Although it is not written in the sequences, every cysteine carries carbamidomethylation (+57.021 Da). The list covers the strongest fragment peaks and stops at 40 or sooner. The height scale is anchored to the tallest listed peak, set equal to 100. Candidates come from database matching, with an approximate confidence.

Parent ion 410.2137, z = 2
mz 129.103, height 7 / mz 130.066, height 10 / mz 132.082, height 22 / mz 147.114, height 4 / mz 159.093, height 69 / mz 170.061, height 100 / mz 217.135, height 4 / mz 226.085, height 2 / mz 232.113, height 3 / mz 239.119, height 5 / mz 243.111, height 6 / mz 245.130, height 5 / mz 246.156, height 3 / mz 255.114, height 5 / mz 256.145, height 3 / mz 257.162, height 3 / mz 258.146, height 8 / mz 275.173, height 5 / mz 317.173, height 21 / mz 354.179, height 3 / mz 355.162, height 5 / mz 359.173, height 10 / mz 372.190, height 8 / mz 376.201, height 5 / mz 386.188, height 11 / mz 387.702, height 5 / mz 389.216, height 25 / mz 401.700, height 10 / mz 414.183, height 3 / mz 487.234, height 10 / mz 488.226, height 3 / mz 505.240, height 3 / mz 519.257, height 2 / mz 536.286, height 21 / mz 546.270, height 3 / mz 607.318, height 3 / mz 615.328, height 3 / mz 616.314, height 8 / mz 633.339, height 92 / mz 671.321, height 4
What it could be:
  WPFNQK (confident, 99%)
Modifications: none
Monoisotopic mass: 818.4075 Da
Protein: TNF receptor-associated factor 2 (TRAF2, Q12933)
Measured neutral mass: 818.413 Da
Stretches of unproven order: none
Peak annotations: 129.103 -> y1-H2O | 147.114 -> y1 | 159.093 -> imm. W | 217.135 -> PF-CO internal | 243.111 -> NQ internal | 245.130 -> PF internal | 256.145 -> a2 | 257.162 -> y2-H2O | 258.146 -> y2-NH3 | 275.173 -> y2 | 317.173 -> y5(2+) | 359.173 -> PFN internal | 372.190 -> y3-NH3 | 389.216 -> y3 | 401.700 -> precursor-NH3(2+) | 487.234 -> PFNQ internal | 519.257 -> y4-NH3 | 536.286 -> y4 | 616.314 -> y5-NH3 | 633.339 -> y5

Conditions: The sample was taken from Homo sapiens. Proteins were proteolysed with trypsin. The fragments were produced by HCD.